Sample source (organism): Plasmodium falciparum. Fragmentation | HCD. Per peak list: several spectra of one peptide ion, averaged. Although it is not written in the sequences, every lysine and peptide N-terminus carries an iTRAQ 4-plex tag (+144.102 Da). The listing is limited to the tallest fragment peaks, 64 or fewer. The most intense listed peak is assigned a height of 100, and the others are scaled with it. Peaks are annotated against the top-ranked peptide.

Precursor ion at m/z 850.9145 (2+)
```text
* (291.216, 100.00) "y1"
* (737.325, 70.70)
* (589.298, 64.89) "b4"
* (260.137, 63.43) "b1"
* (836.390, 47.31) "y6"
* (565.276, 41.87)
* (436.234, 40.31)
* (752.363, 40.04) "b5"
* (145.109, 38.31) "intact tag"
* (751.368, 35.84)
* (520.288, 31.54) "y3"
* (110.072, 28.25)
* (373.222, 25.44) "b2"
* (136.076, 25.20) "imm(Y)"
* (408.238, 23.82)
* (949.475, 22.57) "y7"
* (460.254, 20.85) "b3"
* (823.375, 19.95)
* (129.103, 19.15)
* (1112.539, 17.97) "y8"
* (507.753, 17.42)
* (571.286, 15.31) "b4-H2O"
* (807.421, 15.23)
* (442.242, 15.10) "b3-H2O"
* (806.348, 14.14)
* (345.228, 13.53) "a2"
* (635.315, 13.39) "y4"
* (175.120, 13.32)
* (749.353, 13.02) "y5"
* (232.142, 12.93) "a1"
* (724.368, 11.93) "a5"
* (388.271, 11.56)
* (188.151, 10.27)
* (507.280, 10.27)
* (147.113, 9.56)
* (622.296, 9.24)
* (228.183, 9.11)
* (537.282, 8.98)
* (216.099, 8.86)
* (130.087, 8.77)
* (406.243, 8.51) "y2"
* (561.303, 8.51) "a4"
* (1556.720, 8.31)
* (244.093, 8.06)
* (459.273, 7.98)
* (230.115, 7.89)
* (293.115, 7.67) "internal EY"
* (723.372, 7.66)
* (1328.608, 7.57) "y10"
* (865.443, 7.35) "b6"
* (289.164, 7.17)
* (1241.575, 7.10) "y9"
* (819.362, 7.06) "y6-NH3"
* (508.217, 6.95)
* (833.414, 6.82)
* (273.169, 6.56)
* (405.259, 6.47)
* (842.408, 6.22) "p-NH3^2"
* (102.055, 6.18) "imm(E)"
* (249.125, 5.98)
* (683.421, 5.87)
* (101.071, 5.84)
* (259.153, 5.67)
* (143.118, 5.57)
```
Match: DISEYISNDNDK
P(correct): 0.99
Competing matches: n/a
Modifications: only the fixed ones | Elemental formula: C66[13C]6H113N17[15N]2O28 | Intensity explained: 55%